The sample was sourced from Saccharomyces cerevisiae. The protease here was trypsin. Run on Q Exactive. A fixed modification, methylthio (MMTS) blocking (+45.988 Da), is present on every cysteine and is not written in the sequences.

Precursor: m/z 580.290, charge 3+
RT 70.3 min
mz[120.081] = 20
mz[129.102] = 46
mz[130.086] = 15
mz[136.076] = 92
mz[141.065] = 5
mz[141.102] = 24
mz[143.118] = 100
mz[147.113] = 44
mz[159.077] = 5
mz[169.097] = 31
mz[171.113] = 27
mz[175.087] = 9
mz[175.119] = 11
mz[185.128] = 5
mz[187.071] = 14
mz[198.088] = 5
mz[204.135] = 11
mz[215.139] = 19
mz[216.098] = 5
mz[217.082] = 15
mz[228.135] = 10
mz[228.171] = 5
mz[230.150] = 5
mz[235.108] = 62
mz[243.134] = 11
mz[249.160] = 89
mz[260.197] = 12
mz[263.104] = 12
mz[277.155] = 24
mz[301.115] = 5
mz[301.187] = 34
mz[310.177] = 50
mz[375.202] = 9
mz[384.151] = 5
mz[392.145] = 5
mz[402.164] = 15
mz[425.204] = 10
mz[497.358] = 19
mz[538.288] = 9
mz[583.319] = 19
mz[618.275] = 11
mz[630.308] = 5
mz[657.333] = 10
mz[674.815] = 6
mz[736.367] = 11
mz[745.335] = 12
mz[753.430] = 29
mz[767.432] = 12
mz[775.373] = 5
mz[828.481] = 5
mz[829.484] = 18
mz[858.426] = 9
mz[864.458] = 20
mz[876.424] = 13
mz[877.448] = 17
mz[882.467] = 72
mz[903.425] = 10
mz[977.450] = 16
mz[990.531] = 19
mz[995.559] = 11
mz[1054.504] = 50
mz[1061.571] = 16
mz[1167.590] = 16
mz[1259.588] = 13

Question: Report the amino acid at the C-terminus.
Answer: That is lysine (K).

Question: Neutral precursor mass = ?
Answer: It is 1737.848 Da, since (m/z − 1.00728) × 3 gives that value.

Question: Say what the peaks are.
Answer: 147.113 = y(1); 310.177 = y(2); 425.204 = y(3); 538.288 = y(4); 767.432 = y(6); 1054.504 = y(9); 1167.590 = y(10); 171.113 = b(2); 228.135 = b(3); 129.102 = y(1)-H2O; 130.086 = y(1)-NH3; 143.118 = a(2); 301.115 = internal-GEN; 402.164 = internal-GENT; 136.076 = imm Y

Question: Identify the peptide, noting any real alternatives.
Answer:
#1 AVGENTLGDDTKIDYK: 99%